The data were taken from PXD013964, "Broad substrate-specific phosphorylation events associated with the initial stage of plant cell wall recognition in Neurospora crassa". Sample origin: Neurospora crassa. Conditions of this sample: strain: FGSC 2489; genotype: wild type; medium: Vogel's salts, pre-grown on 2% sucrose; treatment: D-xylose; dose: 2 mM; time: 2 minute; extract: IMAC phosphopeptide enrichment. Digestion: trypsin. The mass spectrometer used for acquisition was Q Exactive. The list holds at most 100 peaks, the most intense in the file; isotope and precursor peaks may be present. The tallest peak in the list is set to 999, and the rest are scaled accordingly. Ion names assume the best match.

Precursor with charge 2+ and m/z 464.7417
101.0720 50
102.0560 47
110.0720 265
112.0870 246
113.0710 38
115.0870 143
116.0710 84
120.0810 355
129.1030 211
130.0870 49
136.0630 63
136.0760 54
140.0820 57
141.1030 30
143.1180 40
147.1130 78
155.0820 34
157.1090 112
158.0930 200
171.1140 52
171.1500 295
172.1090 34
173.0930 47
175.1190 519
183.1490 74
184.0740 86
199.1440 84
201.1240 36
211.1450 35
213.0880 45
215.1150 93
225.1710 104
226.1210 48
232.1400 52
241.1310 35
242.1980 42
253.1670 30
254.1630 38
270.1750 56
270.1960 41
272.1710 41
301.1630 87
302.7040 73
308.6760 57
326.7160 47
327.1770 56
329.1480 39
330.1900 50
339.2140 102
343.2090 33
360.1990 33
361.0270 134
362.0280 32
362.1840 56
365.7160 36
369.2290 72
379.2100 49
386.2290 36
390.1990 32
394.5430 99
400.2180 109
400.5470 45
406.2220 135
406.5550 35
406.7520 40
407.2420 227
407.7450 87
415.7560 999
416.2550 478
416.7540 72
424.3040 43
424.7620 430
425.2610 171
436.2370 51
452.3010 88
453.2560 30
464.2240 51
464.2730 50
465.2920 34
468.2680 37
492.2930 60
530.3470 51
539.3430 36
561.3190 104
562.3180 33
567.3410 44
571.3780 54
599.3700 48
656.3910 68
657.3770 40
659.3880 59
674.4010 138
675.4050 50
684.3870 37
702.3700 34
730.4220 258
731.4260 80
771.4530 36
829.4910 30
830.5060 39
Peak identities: y1+ +R at 175.12; y2+ +G at 232.14; y3+ +F at 379.21; y4+ +I at 492.29; b2+ +RL at 270.20; y1-H2O+ at 157.11; y1-NH3+ at 158.09; y2-NH3+ at 215.12; y3-NH3+ at 362.18; y5-H3PO4+ at 561.32; y6-H3PO4+ at 674.40; b2-NH3+ at 253.17; b3-H3PO4+ at 339.21; b4-H3PO4+ at 452.30; b5-H3PO4+ at 599.37; b6-H3PO4+ at 656.39; a2+ at 242.20; parent-H3PO4++ at 415.76; immonium R-NH3 at 112.09; immonium F at 120.08; parent-H3PO4++ 13C at 416.26; parent-H3PO4++ 13C2 at 416.75; y5-H3PO4+ 13C at 562.32; y6-H3PO4+ 13C at 675.41
Suggested sequence: RLS[+79.9663]IFGR
P(correct): 99%
Other candidates: none
Calculated monoisotopic mass: 927.4692 Da | Precursor mass error: -0.3 ppm | Share of listed intensity explained: 42% | Backbone bonds with an ion: 5 of 6 | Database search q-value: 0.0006 | Measured neutral mass: 927.469 Da | Residues whose order the peaks leave open: R1-L2